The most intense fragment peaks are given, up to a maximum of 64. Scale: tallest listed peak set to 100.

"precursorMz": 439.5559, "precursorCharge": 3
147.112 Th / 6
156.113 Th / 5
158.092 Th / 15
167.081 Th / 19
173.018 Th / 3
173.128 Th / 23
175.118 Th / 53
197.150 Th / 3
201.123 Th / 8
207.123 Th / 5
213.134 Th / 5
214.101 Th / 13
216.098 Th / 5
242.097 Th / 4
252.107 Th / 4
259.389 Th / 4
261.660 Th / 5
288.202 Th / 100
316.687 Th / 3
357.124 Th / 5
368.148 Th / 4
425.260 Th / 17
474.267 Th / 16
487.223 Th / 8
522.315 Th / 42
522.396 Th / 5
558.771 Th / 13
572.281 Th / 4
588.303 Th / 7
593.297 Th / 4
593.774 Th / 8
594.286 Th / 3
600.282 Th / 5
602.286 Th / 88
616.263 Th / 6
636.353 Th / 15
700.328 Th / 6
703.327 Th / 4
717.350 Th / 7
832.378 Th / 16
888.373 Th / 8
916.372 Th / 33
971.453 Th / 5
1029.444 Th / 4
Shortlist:
1. ISQRDENGELR [very high]
Mass error: -1.6 ppm; Share of listed intensity explained: 61%; Cleavages seen: 8 of 10; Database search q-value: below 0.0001; Organism: Homo sapiens; Order not fixed by the main ion series: Q3-R4, G8-E9
Assignments:
147.112 Th / 6 [n/a]
156.113 Th / 5 [n/a]
158.092 Th / 15 [y1-NH3]
167.081 Th / 19 [n/a]
173.018 Th / 3 [n/a]
173.128 Th / 23 [a2]
175.118 Th / 53 [y1]
197.150 Th / 3 [n/a]
201.123 Th / 8 [b2]
207.123 Th / 5 [n/a]
213.134 Th / 5 [n/a]
214.101 Th / 13 [n/a]
216.098 Th / 5 [SQ internal]
242.097 Th / 4 [n/a]
252.107 Th / 4 [n/a]
259.389 Th / 4 [n/a]
261.660 Th / 5 [n/a]
288.202 Th / 100 [y2]
316.687 Th / 3 [n/a]
357.124 Th / 5 [n/a]
368.148 Th / 4 [n/a]
425.260 Th / 17 [n/a]
474.267 Th / 16 [y4]
487.223 Th / 8 [SQRD internal]
522.315 Th / 42 [n/a]
522.396 Th / 5 [n/a]
558.771 Th / 13 [y9^2]
572.281 Th / 4 [n/a]
588.303 Th / 7 [y5]
593.297 Th / 4 [n/a]
593.774 Th / 8 [y10-NH3^2]
594.286 Th / 3 [n/a]
600.282 Th / 5 [n/a]
602.286 Th / 88 [y10^2]
616.263 Th / 6 [n/a]
636.353 Th / 15 [n/a]
700.328 Th / 6 [y6-NH3]
703.327 Th / 4 [n/a]
717.350 Th / 7 [y6]
832.378 Th / 16 [y7]
888.373 Th / 8 [n/a]
916.372 Th / 33 [n/a]
971.453 Th / 5 [y8-NH3]
1029.444 Th / 4 [n/a]

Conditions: The sample derives from Homo sapiens. Experimental condition: material: primary meningeal cells; extract: tryptic digest, total proteome. Digest: trypsin. MS instrument: Q Exactive HF.